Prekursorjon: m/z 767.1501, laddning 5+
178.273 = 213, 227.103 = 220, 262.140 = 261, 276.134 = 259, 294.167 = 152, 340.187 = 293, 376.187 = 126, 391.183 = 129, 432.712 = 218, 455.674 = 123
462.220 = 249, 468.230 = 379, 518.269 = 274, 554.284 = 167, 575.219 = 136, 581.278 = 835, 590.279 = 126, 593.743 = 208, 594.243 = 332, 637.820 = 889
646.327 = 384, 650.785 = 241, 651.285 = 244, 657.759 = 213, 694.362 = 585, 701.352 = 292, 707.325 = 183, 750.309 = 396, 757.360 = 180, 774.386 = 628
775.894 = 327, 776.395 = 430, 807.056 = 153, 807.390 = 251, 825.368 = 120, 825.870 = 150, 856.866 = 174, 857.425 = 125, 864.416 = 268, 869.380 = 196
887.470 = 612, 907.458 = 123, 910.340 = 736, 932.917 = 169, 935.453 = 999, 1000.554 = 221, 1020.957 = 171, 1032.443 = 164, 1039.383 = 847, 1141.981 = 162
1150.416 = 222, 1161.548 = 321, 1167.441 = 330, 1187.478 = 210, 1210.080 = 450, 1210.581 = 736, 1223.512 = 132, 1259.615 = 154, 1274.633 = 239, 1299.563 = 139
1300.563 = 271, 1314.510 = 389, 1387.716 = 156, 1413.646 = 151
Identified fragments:
262.140: y2 +DK
391.183: y3 +E
462.220: y4 +A
590.279: y5 +Q
750.309: y6 +C(cam)
910.340: y7 +C(cam)
455.674: y7 2+
1039.383: y8 +E
1167.441: y9 +Q
1314.510: y10 +F
657.759: y10 2+
294.167: b2 +RH
554.284: b4 +PY
701.352: b5 +F
864.416: b6 +Y
432.712: b6 2+
935.453: b7 +A
468.230: b7 2+
1161.548: b9 +PE
581.278: b9 2+
1274.633: b10 +L
637.820: b10 2+
1387.716: b11 +L
694.362: b11 2+
775.894: b12 2+ +Y
857.425: b13 2+ +Y
1210.080: b19 2+
807.056: b19 3+
1259.615: b20 2+ +V
1150.416: y9-NH3
575.219: y9-H2O 2+
907.458: a7
227.103: int PE
276.134: int FQ
340.187: int PEL
776.395: b12 2+ isotope
807.390: b19 3+ isotope
1210.581: b19 2+ isotope
Proposed sequence: RHPYFYAPELLYYANK(cm)YNGVFQEC(cam)C(cam)QAEDK (confidence 65%)
Precursor neutral mass: 3830.714 Da

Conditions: In terms of species, the sample is from Saccharomyces cerevisiae. The digest was prepared with trypsin. MS instrument: Orbitrap Fusion Lumos.